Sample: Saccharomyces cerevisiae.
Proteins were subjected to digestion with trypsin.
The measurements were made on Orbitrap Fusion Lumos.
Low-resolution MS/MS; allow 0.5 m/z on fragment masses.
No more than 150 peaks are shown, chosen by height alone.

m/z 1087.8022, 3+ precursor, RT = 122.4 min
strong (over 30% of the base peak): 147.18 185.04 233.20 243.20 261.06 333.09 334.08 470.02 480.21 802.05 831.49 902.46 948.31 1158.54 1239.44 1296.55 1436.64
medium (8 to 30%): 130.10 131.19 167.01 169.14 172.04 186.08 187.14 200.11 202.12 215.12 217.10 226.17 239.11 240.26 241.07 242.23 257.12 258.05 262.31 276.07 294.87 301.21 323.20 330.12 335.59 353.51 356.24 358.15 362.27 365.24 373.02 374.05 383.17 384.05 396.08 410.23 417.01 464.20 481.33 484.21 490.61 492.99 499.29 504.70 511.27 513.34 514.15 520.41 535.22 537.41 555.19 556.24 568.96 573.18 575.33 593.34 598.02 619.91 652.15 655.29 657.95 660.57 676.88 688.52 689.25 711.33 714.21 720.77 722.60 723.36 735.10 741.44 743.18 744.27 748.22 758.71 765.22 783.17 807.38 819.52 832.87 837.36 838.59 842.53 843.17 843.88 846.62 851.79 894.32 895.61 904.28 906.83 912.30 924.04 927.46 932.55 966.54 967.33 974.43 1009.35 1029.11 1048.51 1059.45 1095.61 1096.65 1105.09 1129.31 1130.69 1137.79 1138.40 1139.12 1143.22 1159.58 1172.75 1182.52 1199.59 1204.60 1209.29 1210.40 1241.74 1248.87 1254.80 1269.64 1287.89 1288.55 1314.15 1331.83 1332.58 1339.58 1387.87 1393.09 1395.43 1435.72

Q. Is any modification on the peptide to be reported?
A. Yes, it has phosphorylation on S17.

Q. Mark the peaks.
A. y1-NH3 at 130.10, y1 at 147.18, a2 at 233.20, b2 at 261.06, y2 at 276.07, y3 at 333.09, y4 at 480.21, y4 M+1 at 481.33, b5-NH3 at 556.24, b5 at 573.18, y5-H2O at 575.33, y5 at 593.34, y13²⁺ at 802.05, y7 at 837.36, y16²⁺ or y8 at 966.54, b10 at 1059.45, y19²⁺ at 1158.54, y23-H3PO4²⁺ at 1296.55

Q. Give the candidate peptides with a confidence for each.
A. EMLQANAMGLRDEEAPS(+79.97)ENEEDELFGEK
Reliability: 99%

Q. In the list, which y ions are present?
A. y1, y2, y3, y4, y5, y7, y13 and y19.

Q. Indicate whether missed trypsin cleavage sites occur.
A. The number of missed sites is 1: after R11.